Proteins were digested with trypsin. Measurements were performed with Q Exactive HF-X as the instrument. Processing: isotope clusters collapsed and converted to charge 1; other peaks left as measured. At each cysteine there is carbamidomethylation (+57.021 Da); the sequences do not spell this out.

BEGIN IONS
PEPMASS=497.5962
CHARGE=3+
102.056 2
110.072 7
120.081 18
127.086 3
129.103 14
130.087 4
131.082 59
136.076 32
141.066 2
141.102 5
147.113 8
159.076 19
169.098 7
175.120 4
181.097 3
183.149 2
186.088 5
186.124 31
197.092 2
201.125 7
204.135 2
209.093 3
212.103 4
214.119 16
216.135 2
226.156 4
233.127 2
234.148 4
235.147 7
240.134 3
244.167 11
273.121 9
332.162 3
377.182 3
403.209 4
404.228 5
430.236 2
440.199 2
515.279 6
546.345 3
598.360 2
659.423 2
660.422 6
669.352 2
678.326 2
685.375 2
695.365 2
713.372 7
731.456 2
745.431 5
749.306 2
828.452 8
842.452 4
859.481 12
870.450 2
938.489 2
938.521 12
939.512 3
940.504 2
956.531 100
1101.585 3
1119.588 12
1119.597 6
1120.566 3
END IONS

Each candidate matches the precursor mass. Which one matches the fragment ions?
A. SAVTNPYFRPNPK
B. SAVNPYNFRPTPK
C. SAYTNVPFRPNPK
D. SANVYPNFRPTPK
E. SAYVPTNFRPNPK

Answer: D, SANVYPNFRPTPK.

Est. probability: 0.99
Assigned peaks: immonium F 120.08 | y1-H2O 129.10 | y1-NH3 130.09 | a2 131.08 | immonium Y 136.08 | b2-H2O 141.07 | y1 147.11 | b2 159.08 | int(AN) 186.09 | int(NV-CO) 186.12 | int(PN) 212.10 | int(NV) 214.12 | y2-H2O 226.16 | y2 244.17 | b3 273.12 | int(NVY) 377.18 | y7²⁺ 430.24 | y5 598.36 | int(PNFRPT) 713.37 | y6 745.43 | y7-NH3 842.45 | y7 859.48 | y8-H2O 938.52 | y8-NH3 939.51 | y8 956.53 | y9-H2O 1101.59 | y9 1119.60